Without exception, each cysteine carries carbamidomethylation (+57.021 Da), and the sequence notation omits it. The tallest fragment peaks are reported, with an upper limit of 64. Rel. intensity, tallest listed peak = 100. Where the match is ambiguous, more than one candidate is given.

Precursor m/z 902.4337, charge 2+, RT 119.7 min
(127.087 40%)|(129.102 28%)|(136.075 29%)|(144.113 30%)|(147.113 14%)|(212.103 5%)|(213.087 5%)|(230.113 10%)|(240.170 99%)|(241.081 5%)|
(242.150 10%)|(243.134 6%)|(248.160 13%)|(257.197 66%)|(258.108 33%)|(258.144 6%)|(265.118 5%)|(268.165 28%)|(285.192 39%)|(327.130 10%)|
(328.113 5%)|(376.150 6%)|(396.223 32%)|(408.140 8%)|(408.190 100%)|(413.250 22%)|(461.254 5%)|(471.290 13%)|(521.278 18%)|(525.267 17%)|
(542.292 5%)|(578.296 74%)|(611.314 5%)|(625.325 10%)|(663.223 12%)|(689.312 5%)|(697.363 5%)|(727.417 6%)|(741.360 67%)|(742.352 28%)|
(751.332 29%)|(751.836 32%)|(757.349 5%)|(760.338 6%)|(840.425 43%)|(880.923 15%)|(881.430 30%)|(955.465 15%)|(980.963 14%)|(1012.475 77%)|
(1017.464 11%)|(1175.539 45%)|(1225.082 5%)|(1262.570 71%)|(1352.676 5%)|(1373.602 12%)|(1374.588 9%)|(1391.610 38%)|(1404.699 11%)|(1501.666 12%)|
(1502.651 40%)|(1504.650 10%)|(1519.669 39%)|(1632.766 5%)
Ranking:
* [+43.0058]-KIQESYGDVYGICTK: near certain, 98%
Modified residues: carbamylation on the N-terminus; Molecular formula: C78H122N20O27S; Calculated mass: 1802.8509 Da; Precursor mass error: +1.1 ppm; Explained intensity: 73%; Cleavages seen: 13 of 14; Organism: Homo sapiens; Neutral mass: 1802.853 Da; Order not fixed by the main ion series: G7-D8
Annotation:
129.10  y1-18
136.08  immonium Y
144.11  a1
147.11  y1
230.11  int. QE-28
242.15  int. IQ
248.16  y2
257.20  a2
258.11  int. QE
268.17  b2-17
285.19  b2
396.22  b3-17
408.19  y3
413.25  b3
521.28  y4
525.27  b4-17
542.29  b4
578.30  y5
611.31  b5-18
741.36  y6
751.33  y13-18^2
751.84  y13-18^2 13C
760.34  y13^2
840.43  y7
1012.48  y9
1175.54  y10
1262.57  y11
1373.60  y12-18
1374.59  y12-17
1391.61  y12
1501.67  y13-18
1502.65  y13-17
1519.67  y13
1632.77  y14

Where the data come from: In terms of species, the sample is from Homo sapiens. Sample conditions: strain: LoVo. Proteolysis: trypsin. The spectra were recorded with HCD fragmentation.